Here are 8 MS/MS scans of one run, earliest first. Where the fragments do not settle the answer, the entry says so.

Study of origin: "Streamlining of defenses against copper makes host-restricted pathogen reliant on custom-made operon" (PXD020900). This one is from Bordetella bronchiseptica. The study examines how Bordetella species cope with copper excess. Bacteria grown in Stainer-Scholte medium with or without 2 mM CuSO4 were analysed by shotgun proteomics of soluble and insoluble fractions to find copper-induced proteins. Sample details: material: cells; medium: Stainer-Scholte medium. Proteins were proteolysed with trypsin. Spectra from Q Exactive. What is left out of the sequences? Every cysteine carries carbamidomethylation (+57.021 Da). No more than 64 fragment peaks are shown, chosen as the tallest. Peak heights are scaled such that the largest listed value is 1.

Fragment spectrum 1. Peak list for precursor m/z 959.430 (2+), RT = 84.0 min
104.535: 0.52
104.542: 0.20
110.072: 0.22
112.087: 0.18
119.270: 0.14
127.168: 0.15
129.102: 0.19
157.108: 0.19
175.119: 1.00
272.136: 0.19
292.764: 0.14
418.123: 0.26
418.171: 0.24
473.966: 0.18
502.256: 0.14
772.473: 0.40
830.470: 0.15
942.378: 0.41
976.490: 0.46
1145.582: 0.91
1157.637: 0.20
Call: RDSAEHMDTIAACGIDR
Est. probability: 0.60
Also possible: anything else 0.40
Peak labels:
y1: 175.119
y9: 976.490
b2: 272.136
b8: 942.378
y1-H2O: 157.108
immonium H: 110.072
immonium R-NH3: 112.087

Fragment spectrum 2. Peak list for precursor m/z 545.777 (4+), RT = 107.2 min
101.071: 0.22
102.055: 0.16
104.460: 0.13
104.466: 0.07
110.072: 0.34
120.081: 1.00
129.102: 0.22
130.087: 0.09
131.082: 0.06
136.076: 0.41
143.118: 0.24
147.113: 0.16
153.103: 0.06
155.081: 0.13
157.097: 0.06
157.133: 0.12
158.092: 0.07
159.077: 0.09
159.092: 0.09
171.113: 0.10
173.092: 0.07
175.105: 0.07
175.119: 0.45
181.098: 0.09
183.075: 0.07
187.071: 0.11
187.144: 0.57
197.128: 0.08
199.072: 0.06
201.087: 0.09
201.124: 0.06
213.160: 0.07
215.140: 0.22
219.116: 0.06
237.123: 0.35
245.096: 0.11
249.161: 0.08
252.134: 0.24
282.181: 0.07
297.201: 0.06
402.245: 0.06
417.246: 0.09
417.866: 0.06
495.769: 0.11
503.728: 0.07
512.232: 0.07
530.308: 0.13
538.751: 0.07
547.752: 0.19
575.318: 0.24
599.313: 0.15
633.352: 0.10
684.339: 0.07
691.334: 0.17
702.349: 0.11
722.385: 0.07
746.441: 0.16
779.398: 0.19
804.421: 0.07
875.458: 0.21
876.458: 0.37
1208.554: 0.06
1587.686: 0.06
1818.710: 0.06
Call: SRQPQSHDSALPPGFGTLER
Est. probability: 0.90
PTMs: none
Theoretical neutral mass: 2179.0770 Da
Protein match: Pseudouridine synthase (L490_3082, A0ABR4R904)
Taxon: Bordetella bronchiseptica
Order taken from the database: S1-S6, H7-S9, L11-P12, G16-T17, L18-E19
Peak labels:
y1: 175.119
y3: 417.246
y5: 575.318
y6: 722.385
y7: 779.398
y8: 876.458
b6: 684.339
b9^2: 512.232
b10^2: 547.752
y1-NH3: 158.092
b9-NH3^2: 503.728
b10-H2O^2: 538.751
internal PPG: 252.134
internal ALP: 282.181
immonium Q: 101.071
immonium E: 102.055
immonium H: 110.072
immonium F: 120.081

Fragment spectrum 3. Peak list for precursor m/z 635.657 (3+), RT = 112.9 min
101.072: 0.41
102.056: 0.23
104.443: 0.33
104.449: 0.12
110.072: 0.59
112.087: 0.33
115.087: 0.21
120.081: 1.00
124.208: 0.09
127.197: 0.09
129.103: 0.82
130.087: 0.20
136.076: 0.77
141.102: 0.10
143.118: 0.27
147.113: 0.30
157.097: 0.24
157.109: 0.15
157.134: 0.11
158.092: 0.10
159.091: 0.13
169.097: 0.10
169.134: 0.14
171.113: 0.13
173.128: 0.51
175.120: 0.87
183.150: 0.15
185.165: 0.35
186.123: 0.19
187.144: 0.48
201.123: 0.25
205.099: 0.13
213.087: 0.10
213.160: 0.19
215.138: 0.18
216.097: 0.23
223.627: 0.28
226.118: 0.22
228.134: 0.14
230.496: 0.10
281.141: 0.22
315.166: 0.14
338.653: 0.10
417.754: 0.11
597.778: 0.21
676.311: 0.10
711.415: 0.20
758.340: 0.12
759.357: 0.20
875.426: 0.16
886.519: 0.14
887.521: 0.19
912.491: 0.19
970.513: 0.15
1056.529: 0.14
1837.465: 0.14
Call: RVGVALDSGGFAVDDRDR
Est. probability: 0.90
PTMs: none
Theoretical neutral mass: 1903.9500 Da
Protein match: NlpB/DapX lipoprotein domain protein (L490_1485, A0ABR4RCK1)
Taxon: Bordetella bronchiseptica
Order taken from the database: R1-D7, S8-G10, F11-V13, R16-D17
Peak labels:
y1: 175.120
y3^2: 223.627
y4^2: 281.141
y5^2: 338.653
y11^2: 597.778
b7: 711.415
b10: 912.491
y1-H2O: 157.109
y1-NH3: 158.092
y6-NH3: 758.340
b2-NH3^2: 120.081
internal GVA: 228.134
immonium R-NH3: 112.087

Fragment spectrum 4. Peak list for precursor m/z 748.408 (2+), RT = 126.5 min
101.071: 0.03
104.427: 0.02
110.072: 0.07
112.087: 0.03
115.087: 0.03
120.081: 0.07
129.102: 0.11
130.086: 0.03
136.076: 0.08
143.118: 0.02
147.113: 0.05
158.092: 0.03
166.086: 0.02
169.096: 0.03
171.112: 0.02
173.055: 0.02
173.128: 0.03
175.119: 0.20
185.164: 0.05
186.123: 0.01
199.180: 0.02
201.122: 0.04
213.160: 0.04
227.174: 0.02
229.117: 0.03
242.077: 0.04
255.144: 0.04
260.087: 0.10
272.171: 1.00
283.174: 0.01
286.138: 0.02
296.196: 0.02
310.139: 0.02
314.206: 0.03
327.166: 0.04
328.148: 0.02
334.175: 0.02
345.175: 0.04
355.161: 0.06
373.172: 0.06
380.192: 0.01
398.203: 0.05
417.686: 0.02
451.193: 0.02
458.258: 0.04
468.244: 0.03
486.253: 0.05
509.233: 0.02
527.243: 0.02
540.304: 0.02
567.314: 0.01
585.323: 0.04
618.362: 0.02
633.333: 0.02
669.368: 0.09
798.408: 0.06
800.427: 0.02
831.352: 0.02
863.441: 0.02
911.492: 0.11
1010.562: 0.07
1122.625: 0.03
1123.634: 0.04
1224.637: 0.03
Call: GDSLLVIEPGKDPR
Est. probability: 0.99
PTMs: none
Theoretical neutral mass: 1494.8042 Da
Protein match: Arylsulfatase (L490_0641, A0ABR4RLQ7)
Taxon: Bordetella bronchiseptica
Order taken from the database: G1-D2, P9-D12
Peak labels:
y1: 175.119
y2: 272.171
y6: 669.368
y7: 798.408
y8: 911.492
y9: 1010.562
b2: 173.055
b3: 260.087
b4: 373.172
b5: 486.253
b6: 585.323
b12: 1224.637
y1-NH3: 158.092
y2-NH3: 255.144
b3-H2O: 242.077
b4-H2O: 355.161
b5-H2O: 468.244
b6-H2O: 567.314
a4: 345.175
a5: 458.258
internal SL-CO: 173.128
internal LV-CO: 185.164
internal GK: 186.123
internal LL-CO: 199.180
internal SL: 201.122
internal LV: 213.160
internal LL: 227.174
internal PGK: 283.174
internal SLL-H2O: 296.196
internal SLL: 314.206
internal PGKD: 398.203
immonium R-NH3: 112.087

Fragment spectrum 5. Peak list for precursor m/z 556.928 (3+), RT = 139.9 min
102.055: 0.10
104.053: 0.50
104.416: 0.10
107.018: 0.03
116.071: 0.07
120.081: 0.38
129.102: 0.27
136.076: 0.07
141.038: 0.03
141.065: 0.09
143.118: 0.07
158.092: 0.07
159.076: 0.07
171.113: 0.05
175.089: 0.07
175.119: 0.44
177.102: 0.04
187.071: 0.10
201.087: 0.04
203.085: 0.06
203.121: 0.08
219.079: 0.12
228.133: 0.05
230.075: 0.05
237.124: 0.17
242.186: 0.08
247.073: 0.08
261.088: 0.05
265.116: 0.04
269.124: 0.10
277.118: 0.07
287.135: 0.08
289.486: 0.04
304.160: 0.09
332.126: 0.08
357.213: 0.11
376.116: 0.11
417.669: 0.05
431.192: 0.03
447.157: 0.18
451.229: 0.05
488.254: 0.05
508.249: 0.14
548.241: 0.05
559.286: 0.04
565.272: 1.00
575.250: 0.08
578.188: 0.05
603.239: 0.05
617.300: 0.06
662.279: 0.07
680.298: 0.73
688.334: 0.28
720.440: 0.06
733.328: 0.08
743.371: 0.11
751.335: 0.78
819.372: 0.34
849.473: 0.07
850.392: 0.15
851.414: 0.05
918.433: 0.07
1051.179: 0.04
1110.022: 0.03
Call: LKDMEAMVADGGFER
Est. probability: 0.99
PTMs: none
Theoretical neutral mass: 1667.7647 Da
Protein match: Small ribosomal subunit protein uS2 (rpsB, Q7WJ94)
Taxon: Bordetella bronchiseptica
Order taken from the database: L1-K2
Peak labels:
y1: 175.119
y2: 304.160
y3: 451.229
y4: 508.249
y5: 565.272
y6: 680.298
y7: 751.335
b2: 242.186
b3: 357.213
b4: 488.254
b5: 617.300
b6: 688.334
b7: 819.372
b8: 918.433
y1-NH3: 158.092
y2-NH3: 287.135
y5-NH3: 548.241
y7-H2O: 733.328
internal VA-CO: 143.118
internal AD-CO: 159.076
internal VA: 171.113
internal AM-CO: 175.089
internal AD: 187.071
internal EA: 201.087
internal AM: 203.085
internal DM-CO: 219.079
internal DGG: 230.075
internal DM: 247.073
internal ME: 261.088
internal FE: 277.118
internal MEA: 332.126
internal DME: 376.116
internal DMEA: 447.157
immonium E: 102.055
immonium M: 104.053
immonium F: 120.081

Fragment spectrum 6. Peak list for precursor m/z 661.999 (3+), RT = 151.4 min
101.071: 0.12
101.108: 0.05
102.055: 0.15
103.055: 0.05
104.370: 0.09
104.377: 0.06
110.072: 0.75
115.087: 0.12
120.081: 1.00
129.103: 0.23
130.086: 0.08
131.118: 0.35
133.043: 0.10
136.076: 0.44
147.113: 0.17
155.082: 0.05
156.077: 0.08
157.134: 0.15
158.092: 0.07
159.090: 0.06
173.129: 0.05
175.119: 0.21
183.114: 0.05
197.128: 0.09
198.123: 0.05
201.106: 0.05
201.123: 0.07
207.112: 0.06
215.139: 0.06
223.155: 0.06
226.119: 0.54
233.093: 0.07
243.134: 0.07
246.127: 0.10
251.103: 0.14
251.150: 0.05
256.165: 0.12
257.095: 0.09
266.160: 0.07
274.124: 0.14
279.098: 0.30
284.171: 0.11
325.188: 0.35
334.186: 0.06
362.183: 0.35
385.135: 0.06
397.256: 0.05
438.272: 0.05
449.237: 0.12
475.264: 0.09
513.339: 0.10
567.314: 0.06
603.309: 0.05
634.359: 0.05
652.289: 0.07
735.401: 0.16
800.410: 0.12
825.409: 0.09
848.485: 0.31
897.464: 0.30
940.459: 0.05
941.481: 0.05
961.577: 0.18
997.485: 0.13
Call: ICPQVIEFGPCNATIHK
Est. probability: 0.90
PTMs: only the fixed ones
Theoretical neutral mass: 1982.9706 Da
Protein match: Succinyl-diaminopimelate desuccinylase (dapE, Q7WKC6)
Taxon: Bordetella bronchiseptica
Order taken from the database: I1-C2, P3-F8, P10-T14
Peak labels:
y1: 147.113
y2: 284.171
y3: 397.256
y8: 940.459
y9: 997.485
b2: 274.124
y1-H2O: 129.103
y1-NH3: 130.086
y2-H2O: 266.160
y7-H2O: 825.409
a2: 246.127
internal PQV: 325.188
internal PQVI: 438.272
internal PQVIE: 567.314
immonium Q: 101.071
immonium K: 101.108
immonium E: 102.055
immonium H: 110.072
immonium F: 120.081
immonium C(cam): 133.043

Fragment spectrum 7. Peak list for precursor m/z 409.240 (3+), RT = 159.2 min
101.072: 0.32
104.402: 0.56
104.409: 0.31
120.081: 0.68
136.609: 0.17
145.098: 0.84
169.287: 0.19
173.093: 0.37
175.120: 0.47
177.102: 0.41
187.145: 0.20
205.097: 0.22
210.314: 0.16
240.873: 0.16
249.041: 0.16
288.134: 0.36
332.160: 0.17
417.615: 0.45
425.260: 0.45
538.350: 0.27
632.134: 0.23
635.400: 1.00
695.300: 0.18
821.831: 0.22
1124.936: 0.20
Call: TAGFTLPILHR
Est. probability: 0.99
PTMs: none
Theoretical neutral mass: 1224.6979 Da
Protein match: DEAD/DEAH box helicase (L490_4744, A0ABR4RLU1)
Taxon: Bordetella bronchiseptica
Order taken from the database: T1-A2, G3-L6, L9-H10
Peak labels:
y1: 175.120
y3: 425.260
y4: 538.350
y5: 635.400
b2: 173.093
a2: 145.098
internal GF-CO: 177.102
internal GF: 205.097
immonium F: 120.081

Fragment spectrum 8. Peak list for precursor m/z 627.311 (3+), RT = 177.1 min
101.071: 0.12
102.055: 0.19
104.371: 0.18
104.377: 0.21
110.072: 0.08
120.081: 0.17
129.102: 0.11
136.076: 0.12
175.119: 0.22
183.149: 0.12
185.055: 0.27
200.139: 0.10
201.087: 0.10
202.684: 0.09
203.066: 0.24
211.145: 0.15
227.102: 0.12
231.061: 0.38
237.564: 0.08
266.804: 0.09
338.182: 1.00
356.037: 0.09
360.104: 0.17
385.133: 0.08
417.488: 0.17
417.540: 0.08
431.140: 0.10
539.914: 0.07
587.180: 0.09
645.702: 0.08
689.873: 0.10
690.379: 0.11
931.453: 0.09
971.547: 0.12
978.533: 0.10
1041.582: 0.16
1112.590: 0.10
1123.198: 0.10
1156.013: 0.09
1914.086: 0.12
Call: DDEAAPFRPLITTDYR
Est. probability: 0.90
PTMs: none
Theoretical neutral mass: 1878.9112 Da
Protein match: Peptidase, S9A/B/C family, catalytic domain protein (L490_2918, A0ABR4RBN1)
Taxon: Bordetella bronchiseptica
Order taken from the database: P6-D14
Peak labels:
y1: 175.119
y2: 338.182
y11^2: 689.873
b2: 231.061
b3: 360.104
b4: 431.140
a2: 203.066
internal PL-CO: 183.149
internal EA: 201.087
internal PL: 211.145
immonium E: 102.055
immonium F: 120.081
immonium Y: 136.076
y11^2 13C: 690.379